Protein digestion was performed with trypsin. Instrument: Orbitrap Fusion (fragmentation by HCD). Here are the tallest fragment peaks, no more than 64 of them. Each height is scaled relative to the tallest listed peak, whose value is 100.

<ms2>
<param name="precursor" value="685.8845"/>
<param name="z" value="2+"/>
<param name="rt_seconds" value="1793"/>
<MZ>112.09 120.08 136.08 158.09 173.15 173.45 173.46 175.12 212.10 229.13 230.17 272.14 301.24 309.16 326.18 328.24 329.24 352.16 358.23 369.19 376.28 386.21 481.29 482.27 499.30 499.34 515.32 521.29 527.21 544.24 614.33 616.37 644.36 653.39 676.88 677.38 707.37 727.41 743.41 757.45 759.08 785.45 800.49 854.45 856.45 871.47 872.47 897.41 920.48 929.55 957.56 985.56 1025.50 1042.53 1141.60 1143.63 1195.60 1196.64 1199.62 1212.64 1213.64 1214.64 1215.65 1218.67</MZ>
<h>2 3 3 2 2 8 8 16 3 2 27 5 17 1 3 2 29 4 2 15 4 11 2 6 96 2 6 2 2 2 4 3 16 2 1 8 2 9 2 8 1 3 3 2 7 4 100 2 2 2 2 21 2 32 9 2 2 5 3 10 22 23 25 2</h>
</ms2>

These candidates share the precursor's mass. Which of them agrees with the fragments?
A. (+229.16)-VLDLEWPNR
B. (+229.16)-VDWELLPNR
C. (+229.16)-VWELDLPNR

(+229.16)-VWELDLPNR, option C. Matches (b and y ions) = 6 for A, 8 for B and 14 for C.

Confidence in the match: secure
Ions assigned:
imm(R-NH3)	112.09
y1-NH3	158.09
y1	175.12
int(PN)	212.10
intact tag	230.17
y2-NH3	272.14
a1	301.24
b1	329.24
y3-NH3	369.19
y3	386.21
y4-H2O	481.29
y4-NH3	482.27
y4	499.30
b2	515.32
int(WELD)	544.24
y5	614.33
a3	616.37
b3	644.36
prec-H2O++	676.88
prec-NH3++	677.38
y6	727.41
b4	757.45
y7	856.45
b5	872.47
a6	957.56
b6	985.56
y8-NH3	1025.50
y8	1042.53
b8	1196.64